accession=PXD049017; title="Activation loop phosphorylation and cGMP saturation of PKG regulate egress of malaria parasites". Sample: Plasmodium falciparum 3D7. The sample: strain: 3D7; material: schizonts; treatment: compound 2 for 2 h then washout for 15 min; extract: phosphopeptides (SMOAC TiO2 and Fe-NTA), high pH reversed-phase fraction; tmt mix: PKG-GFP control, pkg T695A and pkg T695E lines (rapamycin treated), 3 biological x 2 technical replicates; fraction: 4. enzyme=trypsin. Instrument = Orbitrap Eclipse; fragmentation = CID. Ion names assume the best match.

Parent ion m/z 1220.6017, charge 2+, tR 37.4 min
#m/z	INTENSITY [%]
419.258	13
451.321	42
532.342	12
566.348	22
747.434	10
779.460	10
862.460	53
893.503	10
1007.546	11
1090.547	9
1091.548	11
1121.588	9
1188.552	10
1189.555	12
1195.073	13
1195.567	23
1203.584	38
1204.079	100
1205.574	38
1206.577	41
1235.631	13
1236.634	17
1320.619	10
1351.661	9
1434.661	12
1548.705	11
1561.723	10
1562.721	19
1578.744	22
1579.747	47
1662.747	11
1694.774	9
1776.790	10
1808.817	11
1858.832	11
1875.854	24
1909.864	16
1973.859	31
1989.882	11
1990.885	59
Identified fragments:
451.321,y1 +K(tmtpro)
566.348,y2 +D
779.460,y4 +NV
893.503,y5 +N
1007.546,y6 +N
1121.588,y7 +N
1235.631,y8 +N
1578.744,y11 +NND
419.258,b1 +(tmtpro)-N
532.342,b2 +I
747.434,b4 +TN
862.460,b5 +D
1090.547,b7 +NN
1205.574,b8 +D
1989.882,b15
1561.723,y11-NH3
1188.552,b8-NH3
1091.548,b7 13C
1189.555,b8-NH3 13C
1206.577,b8 13C
1236.634,y8 13C
1562.721,y11-NH3 13C
Likeliest peptide: (tmtpro)-NITNDNNDNNNNNVDK(tmtpro) [99%]
Modified residues: a TMTpro tag on the N-terminus and a TMTpro tag on K16 | Mass error: +0.7 ppm | Share of listed intensity explained: 48% | Backbone bonds with an ion: 12 of 15 | Organism: Plasmodium falciparum | Neutral mass: 2439.189 Da